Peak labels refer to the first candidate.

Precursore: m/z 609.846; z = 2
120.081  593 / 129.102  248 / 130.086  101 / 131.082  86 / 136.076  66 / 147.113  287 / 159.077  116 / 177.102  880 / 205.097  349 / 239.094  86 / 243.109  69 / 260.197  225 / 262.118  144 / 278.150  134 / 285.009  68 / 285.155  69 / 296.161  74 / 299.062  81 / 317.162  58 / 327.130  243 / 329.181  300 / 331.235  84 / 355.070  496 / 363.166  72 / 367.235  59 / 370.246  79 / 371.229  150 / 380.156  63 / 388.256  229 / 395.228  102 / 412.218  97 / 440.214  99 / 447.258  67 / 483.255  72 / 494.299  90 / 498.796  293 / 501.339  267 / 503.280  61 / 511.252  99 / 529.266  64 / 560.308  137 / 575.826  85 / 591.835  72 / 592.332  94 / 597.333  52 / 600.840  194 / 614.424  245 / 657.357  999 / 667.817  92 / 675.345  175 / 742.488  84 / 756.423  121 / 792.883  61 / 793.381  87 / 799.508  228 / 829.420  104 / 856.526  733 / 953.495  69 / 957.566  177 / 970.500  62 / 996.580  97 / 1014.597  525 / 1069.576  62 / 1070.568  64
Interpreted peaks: y1+ (147.113), y2+ (260.197), y3+ (388.256), y4+ (501.339), y5+ (614.424), y6+ (742.488), y7+ (799.508), y8+ (856.526), y9+ (957.566), y10+ (1014.597), b2+ (205.097), b3+ (262.118), b4+ (363.166), y1-H2O+ (129.102), y1-NH3+ (130.086), y3-H2O+ (370.246), y3-NH3+ (371.229), y10-H2O+ (996.580), y10-H2O++ (498.796), a2+ (177.102), precursor-H2O++ (600.840), GT-CO internal (131.082), GT internal (159.077), GGQ internal (243.109), imm(F) (120.081)
Match: GFGTGGQLLQLK, 0.99
Mods: none; Intensity explained: 57%; Bond coverage: 10 of 11; Neutral mass: 1217.677 Da; Residues whose order the peaks leave open: G1-F2

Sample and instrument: Taxon: Homo sapiens. Fragmented using HCD.